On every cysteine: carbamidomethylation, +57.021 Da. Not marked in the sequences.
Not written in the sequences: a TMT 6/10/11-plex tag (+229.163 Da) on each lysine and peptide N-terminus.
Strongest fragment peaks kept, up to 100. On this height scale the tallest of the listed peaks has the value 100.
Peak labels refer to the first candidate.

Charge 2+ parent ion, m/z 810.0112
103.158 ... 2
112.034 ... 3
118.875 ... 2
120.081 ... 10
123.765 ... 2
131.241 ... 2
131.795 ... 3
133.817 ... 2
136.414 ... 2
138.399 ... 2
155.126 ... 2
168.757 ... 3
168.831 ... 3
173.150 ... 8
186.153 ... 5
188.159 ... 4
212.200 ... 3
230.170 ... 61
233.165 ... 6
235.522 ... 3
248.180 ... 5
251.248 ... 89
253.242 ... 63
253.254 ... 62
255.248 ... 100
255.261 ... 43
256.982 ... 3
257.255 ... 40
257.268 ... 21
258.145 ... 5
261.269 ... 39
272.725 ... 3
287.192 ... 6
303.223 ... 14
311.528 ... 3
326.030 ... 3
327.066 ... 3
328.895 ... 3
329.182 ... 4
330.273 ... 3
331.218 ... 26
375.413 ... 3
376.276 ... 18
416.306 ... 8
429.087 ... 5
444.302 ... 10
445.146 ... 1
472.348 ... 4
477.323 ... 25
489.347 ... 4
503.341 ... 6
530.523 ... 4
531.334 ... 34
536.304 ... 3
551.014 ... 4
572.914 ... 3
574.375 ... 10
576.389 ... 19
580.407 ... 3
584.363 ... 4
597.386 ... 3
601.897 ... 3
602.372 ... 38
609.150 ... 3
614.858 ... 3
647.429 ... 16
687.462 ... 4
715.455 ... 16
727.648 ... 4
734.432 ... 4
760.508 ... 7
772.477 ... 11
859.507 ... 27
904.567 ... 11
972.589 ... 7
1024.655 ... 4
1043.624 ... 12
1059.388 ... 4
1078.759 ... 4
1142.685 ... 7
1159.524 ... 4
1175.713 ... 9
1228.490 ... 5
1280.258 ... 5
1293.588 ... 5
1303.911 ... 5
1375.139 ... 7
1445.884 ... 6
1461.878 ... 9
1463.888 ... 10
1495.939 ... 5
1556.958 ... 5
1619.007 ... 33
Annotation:
376.276,y1 +K
477.323,y2 +T
576.389,y3 +V
647.429,y4 +A
760.508,y5 +L
904.567,y7 +GS
1175.713,y10 +SAL
331.218,b1 +T
444.302,b2 +L
531.334,b3 +S
602.372,b4 +A
715.455,b5 +L
772.477,b6 +G
859.507,b7 +S
972.589,b8 +L
1043.624,b9 +A
584.363,b4-H2O
303.223,a1
416.306,a2
503.341,a3
574.375,a4
687.462,a5
1619.007,precursor
258.145,internal LGS
329.182,internal SALG
230.170,intact tag
ID: TLSALGSLAVTK
Confidence in the match: 0.99
Modified residues: only the fixed ones
Error: +0.5 ppm
Explained intensity: 38%
Bond coverage: 11 of 11
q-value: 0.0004
Species: Cyprinodon variegatus
Neutral mass: 1618.008 Da

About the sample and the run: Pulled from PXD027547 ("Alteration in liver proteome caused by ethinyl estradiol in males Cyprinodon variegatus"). The sample comes from Cyprinodon variegatus. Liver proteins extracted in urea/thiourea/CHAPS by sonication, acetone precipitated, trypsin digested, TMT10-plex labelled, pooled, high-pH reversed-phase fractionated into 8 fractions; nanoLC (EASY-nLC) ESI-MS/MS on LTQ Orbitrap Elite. Recorded for this sample: run type: fraction series; material: liver; sex: male; TMT mix: 5 ethinyl estradiol 100 ng/L pools and 5 solvent control (DMSO) pools; time: 7 days exposure. Proteins were digested with trypsin. The data come from LTQ Orbitrap Elite.